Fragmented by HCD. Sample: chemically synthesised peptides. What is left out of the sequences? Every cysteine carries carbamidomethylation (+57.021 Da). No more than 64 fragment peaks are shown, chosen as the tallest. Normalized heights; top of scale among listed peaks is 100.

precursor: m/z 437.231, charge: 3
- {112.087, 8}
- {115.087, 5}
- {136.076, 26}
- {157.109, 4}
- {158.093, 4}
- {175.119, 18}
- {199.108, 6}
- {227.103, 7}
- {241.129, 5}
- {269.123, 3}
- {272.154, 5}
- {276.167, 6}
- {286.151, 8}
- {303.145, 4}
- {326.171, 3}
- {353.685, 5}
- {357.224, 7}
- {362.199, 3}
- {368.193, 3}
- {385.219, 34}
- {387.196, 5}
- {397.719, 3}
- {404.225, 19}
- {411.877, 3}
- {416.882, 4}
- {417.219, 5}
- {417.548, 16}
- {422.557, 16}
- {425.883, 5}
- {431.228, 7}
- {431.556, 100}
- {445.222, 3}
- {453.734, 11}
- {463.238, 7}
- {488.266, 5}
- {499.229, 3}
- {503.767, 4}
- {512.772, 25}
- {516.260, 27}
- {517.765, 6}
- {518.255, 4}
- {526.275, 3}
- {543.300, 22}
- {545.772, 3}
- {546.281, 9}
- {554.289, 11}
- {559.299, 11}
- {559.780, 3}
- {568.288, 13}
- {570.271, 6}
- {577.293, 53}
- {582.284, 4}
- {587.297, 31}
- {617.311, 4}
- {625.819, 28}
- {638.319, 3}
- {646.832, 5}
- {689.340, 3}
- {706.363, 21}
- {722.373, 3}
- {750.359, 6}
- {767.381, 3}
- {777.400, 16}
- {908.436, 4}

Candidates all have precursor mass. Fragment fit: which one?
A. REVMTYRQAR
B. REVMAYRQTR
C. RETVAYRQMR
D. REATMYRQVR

B, peptide REVMAYRQTR. Matched fragment ions of the b and y series: 10 for A, 16 for B, 6 for C and 6 for D.

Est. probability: 0.99
Assignments:
112.087,imm(R-NH3)
136.076,imm(Y)
157.109,y1-H2O
158.093,y1-NH3
175.119,y1
269.123,b2-NH3
272.154,y4-NH3++
276.167,y2
286.151,b2
353.685,y5-NH3++
357.224,a3
362.199,y5++
368.193,b3-NH3
385.219,b3
387.196,y3-NH3
397.719,y6++
404.225,y3
431.228,p-H2O+++
431.556,p-NH3+++
445.222,b7-NH3++
453.734,b7++
463.238,y7++
488.266,a4
499.229,b4-NH3
503.767,y8-H2O++
512.772,y8++
516.260,b4
517.765,b8++
543.300,y4-NH3
559.299,a5
559.780,b9-NH3++
568.288,b9++
570.271,b5-NH3
577.293,y9++
587.297,b5
706.363,y5-NH3
750.359,b6
777.400,y6-NH3
908.436,y7-NH3